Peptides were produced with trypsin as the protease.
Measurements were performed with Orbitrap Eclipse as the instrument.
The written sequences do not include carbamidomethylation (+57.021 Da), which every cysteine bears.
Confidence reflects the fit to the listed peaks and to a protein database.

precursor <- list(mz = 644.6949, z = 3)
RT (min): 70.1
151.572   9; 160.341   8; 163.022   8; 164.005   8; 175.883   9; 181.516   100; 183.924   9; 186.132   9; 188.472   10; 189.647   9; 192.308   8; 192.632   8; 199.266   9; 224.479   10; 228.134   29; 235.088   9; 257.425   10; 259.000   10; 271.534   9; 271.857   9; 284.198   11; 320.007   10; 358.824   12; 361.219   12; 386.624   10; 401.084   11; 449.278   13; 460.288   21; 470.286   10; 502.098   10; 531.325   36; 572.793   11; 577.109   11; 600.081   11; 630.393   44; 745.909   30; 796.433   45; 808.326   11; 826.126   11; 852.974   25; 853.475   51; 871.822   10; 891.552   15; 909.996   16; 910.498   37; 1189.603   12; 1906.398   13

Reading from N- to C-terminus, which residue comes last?
That is arginine (R).

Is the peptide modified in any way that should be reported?
The answer is no.

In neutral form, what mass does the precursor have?
The neutral mass is 1931.063 Da, from (m/z − 1.00728) × 3.

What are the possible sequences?
LNLTGWNDKFIVAVVSR (99%)

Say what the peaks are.
228.134 → b2
284.198 → int. IVA
361.219 → y3
460.288 → y4
531.325 → y5
630.393 → y6
745.909 → y13(2+)
796.433 → y14(2+)
852.974 → y15(2+)
909.996 → y16(2+)
1189.603 → b10

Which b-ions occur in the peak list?
b2 and b10.

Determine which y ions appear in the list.
y3, y4, y5, y6, y13, y14, y15 and y16.

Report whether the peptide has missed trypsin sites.
The missed-cleavage count is 1, with no cut after K9.